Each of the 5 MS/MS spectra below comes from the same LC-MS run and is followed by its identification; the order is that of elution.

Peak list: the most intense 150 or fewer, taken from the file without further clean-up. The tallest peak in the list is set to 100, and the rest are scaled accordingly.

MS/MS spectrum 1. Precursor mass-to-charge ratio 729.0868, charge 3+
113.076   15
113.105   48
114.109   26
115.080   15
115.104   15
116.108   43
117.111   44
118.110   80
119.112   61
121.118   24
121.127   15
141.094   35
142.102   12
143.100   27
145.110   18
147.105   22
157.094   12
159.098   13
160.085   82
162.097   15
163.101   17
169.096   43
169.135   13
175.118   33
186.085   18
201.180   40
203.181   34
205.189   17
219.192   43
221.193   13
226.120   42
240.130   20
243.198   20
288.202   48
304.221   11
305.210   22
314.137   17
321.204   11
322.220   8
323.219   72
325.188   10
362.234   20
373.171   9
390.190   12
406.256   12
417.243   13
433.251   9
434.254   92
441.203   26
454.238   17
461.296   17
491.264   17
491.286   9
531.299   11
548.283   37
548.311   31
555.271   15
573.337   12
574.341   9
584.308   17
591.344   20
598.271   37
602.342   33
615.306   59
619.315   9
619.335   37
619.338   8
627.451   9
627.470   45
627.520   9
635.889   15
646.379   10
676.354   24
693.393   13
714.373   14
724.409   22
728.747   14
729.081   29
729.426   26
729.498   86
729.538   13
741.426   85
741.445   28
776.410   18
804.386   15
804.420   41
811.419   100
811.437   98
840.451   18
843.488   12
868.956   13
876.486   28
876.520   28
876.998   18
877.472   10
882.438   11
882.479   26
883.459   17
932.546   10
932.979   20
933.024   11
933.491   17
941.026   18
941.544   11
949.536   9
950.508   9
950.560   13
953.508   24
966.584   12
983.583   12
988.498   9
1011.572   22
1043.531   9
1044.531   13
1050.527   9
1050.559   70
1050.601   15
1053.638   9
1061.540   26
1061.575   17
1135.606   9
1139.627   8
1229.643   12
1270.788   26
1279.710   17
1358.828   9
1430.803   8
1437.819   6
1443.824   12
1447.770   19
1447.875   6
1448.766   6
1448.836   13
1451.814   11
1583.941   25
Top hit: [iTRAQ8plex]-EPAPESPK[iTRAQ8plex]PAGVEIR
Probability: 99%
Mass error: +1.0 ppm
Backbone bonds with an ion: 9 of 14
From protein: Dihydropyrimidinase-like 3 (Dpysl3, E9PWE8)
Peak assignments: b_1 434.254, y_7 741.426, tag reporter 118.110, tag reporter 119.112, tag reporter 113.105, y_2 288.202, tag reporter 117.111, tag reporter 116.108, b_3 602.342, y_1 175.118, precursor³⁺ 729.081, y_14²⁺ 876.486, tag reporter 114.109, y_9 1270.788, tag reporter 121.118, tag ion 305.210, y_7-NH3 724.409, b_13-NH3²⁺ 941.026, tag reporter 115.104, y_9²⁺ 635.889, y_3 417.243, a_1 406.256, y_5 573.337, b_2 531.299, b_13²⁺ 949.536

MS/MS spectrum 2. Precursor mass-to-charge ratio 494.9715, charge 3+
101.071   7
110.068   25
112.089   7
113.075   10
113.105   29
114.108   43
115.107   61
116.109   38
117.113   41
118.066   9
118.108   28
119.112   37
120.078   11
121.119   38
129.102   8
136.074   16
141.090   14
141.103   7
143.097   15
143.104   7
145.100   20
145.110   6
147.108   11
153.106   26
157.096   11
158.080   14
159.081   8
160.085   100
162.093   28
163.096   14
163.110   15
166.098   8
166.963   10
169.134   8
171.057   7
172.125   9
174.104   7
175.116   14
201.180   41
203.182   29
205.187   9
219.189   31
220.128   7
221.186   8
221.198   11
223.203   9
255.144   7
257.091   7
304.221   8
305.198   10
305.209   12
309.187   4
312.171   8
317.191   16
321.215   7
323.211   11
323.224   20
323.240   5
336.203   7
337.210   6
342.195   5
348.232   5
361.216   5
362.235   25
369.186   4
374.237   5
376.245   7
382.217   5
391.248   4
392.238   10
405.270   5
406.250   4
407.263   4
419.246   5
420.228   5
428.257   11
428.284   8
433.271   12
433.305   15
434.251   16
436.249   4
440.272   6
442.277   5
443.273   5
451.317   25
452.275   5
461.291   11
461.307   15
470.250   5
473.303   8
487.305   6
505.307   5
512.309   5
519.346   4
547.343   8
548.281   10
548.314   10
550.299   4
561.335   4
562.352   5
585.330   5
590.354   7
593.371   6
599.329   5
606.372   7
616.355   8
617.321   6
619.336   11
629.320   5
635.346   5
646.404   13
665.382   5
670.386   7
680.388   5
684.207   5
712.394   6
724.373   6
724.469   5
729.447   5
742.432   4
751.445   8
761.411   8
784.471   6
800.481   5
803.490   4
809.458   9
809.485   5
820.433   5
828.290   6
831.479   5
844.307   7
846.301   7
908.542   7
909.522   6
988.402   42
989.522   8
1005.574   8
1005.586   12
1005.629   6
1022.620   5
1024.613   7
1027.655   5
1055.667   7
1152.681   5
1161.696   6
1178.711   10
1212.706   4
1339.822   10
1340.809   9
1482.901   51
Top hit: [iTRAQ8plex]-GVPVRLEVGPR
Probability: 90%
Mass error: -3.9 ppm
Backbone bonds with an ion: 7 of 10
From protein: Bifunctional glutamate/proline--tRNA ligase (Eprs1, Q8CGC7)
Peak assignments: tag reporter 115.107, precursor 1482.901, tag reporter 114.108, tag reporter 117.113, tag reporter 116.109, tag reporter 121.119, tag reporter 119.112, tag reporter 113.105, tag reporter 118.108, b_1 362.235, b_2 461.307, a_2 433.305, y_1 175.116, y_9-NH3 1005.586, y_4 428.257, y_7-NH3 809.458, y_3-NH3 312.171, y_2-NH3 255.144, b_7 1055.667, y_8-NH3 908.542, b_9²⁺ 606.372, y_6 670.386, a_7 1027.655, y_9 1022.620, b_5²⁺ 407.263, y_10²⁺ 561.335, y_8³⁺ 309.187

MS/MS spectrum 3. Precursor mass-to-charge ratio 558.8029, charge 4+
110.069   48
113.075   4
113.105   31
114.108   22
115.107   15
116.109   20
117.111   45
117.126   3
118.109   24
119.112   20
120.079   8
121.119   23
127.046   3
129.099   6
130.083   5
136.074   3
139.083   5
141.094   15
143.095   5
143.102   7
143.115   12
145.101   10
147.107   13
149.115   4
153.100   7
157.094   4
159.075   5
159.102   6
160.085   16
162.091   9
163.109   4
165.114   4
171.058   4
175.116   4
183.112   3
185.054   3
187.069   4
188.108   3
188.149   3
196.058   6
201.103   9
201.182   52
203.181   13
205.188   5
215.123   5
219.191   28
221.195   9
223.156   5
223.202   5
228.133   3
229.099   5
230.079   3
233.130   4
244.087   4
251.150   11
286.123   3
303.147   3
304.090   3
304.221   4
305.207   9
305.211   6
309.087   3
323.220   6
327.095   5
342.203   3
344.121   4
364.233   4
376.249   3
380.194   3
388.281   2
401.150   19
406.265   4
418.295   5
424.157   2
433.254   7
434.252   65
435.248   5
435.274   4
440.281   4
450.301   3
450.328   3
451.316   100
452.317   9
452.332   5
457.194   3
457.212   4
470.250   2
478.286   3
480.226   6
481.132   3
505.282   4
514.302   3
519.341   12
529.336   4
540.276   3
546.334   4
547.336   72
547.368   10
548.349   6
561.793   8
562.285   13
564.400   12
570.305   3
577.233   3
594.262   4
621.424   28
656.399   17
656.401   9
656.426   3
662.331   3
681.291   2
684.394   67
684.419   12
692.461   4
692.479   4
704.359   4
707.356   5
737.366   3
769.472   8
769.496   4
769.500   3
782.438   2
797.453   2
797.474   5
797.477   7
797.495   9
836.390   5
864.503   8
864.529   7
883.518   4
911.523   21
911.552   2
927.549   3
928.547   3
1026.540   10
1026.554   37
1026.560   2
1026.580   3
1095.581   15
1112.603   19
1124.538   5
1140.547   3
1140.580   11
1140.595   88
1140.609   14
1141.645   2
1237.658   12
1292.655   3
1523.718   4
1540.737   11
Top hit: [iTRAQ8plex]-ELHLNDNPMGDAGLK[iTRAQ8plex]
Probability: 99%
Mass error: -0.2 ppm
Backbone bonds with an ion: 13 of 14
From protein: Ribonuclease inhibitor (Rnh1, Q91VI7)
Peak assignments: y_1 451.316, b_7 1140.595, b_2 547.336, b_3 684.394, b_1 434.252, imm H 110.069, tag reporter 117.111, b_6 1026.554, tag reporter 113.105, y_3 621.424, tag reporter 118.109, tag reporter 121.119, tag reporter 114.108, b_5 911.523, tag reporter 116.109, tag reporter 119.112, a_7 1112.603, int. PMGD 401.150, tag reporter 115.107, b_7-NH3²⁺ 562.285, b_8 1237.658, y_2 564.400, a_2 519.341, int. LH 251.150, b_11 1540.737, y_2-NH3 547.368, int. PM-CO 201.103, y_1 13C 452.317, a_3 656.401, b_7-H2O²⁺ 561.793, y_6 864.503, b_4 797.477, tag ion 305.211, int. PM 229.099, int. LH-CO 223.156, int. DA-CO 159.075, int. NDN 344.121, a_1 406.265, int. LHL 364.233, b_11-NH3 1523.718, b_2-H2O 529.336, b_10-H2O²⁺ 704.359, int. DA 187.069, y_4 692.461, int. PMG 286.123, int. LN 228.133

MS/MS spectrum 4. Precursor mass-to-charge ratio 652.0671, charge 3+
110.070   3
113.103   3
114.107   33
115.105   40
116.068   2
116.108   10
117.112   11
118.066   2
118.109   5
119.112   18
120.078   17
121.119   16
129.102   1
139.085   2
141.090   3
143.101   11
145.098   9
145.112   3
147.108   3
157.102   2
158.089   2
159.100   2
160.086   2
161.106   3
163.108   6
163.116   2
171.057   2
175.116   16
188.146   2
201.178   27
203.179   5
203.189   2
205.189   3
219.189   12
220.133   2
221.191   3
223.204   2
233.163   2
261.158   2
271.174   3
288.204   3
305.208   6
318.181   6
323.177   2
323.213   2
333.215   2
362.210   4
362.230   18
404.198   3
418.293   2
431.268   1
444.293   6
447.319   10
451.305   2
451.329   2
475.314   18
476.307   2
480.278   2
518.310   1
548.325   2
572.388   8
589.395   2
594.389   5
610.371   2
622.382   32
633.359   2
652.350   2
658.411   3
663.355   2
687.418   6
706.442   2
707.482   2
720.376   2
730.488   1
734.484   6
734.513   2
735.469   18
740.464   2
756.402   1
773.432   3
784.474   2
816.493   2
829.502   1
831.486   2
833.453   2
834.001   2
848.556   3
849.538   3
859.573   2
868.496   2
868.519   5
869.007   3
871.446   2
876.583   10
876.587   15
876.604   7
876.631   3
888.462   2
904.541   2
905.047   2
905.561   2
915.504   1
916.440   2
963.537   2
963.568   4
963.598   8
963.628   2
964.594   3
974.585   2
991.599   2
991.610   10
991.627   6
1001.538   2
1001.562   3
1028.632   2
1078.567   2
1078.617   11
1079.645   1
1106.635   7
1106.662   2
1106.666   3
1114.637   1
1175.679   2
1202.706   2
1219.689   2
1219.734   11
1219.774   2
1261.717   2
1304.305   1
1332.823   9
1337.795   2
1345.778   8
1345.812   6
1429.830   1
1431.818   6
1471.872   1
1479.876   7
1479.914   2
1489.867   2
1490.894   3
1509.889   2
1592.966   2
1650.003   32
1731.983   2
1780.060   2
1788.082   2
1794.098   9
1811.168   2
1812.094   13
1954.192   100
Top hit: [iTRAQ8plex]-GLFIIDDK[iTRAQ8plex]GVLR
Probability: 99%
Mass error: -4.0 ppm
Backbone bonds with an ion: 11 of 11
From protein: Peroxiredoxin-4 (Prdx4, O08807)
Peak assignments: precursor 1954.192, tag reporter 115.105, tag reporter 114.107, b_10-NH3 1650.003, b_3 622.382, b_1 362.230, b_2 475.314, b_4 735.469, tag reporter 119.112, y_1 175.116, tag reporter 121.119, y_5 876.587, y_8 1219.734, tag reporter 117.112, b_7 1078.617, a_2 447.319, tag reporter 116.108, y_9 1332.823, y_7 1106.635, y_10 1479.876, y_4 444.293, y_6 991.627, a_3 594.389, tag reporter 118.109, b_6 963.568, b_5 848.556, tag reporter 113.103, y_2-NH3 271.174, y_2 288.204, y_9-NH3²⁺ 658.411, b_11 1780.060, y_8²⁺ 610.371, b_9²⁺ 784.474, int. K[iTRAQ8plex]GV 589.395, b_10²⁺ 834.001, y_6-NH3 974.585, y_11 1592.966, y_5-NH3 859.573, int. DDK[iTRAQ8plex]G 720.376, y_8-NH3 1202.706, int. DDK[iTRAQ8plex] 663.355

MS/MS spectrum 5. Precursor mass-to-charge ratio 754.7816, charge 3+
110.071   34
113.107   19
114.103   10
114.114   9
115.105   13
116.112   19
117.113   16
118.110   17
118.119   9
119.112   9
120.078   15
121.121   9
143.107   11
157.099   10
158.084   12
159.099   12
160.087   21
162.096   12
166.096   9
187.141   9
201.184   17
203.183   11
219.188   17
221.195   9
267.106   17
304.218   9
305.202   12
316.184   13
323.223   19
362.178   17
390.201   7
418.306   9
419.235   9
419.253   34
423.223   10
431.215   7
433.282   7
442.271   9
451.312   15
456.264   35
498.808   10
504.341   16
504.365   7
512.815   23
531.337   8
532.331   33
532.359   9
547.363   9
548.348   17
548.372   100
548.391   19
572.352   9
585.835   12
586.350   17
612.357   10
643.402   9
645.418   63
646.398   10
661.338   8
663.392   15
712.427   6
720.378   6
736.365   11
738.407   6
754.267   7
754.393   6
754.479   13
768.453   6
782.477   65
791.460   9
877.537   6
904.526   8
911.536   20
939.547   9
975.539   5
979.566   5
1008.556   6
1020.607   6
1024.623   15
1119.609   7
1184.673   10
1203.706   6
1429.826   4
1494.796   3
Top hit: [iTRAQ8plex]-NIIHELFLTTLDPK[iTRAQ8plex]
Probability: 99%
Mass error: -0.7 ppm
Backbone bonds with an ion: 11 of 13
From protein: Acyl-coenzyme A thioesterase 9, mitochondrial (Acot9, Q9R0X4)
Peak assignments: y_2 548.372, b_4 782.477, b_3 645.418, b_5²⁺ 456.264, b_1 419.253, imm H 110.071, b_2 532.331, b_6²⁺ 512.815, b_5 911.536, tag reporter 113.107, tag reporter 116.112, tag reporter 118.110, b_7²⁺ 586.350, int. HE 267.106, a_2 504.341, tag reporter 117.113, y_3 663.392, b_6 1024.623, y_1 451.312, a_4 754.479, tag reporter 115.105, int. LTT 316.184, tag reporter 114.103, tag reporter 119.112, tag reporter 114.114, tag reporter 118.119, tag reporter 121.121, b_11-H2O²⁺ 791.460, y_2-NH3 531.337, int. ELF 390.201, y_5 877.537

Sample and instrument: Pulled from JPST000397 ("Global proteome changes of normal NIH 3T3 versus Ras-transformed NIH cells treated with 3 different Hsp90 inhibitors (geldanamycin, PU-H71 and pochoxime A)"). Organism of origin: Mus musculus. Experimental condition: material: cultured fibroblast cells; time: 24 h treatment; medium: DMEM with 10% fetal bovine serum; mixed in run: normal NIH-3T3 and Ras-transformed NIH-3T3 cells treated with vehicle (DMSO), geldanamycin, PU-H71 or pochoxime A. Cleavage enzyme: trypsin. The spectra were recorded on TripleTOF 5600.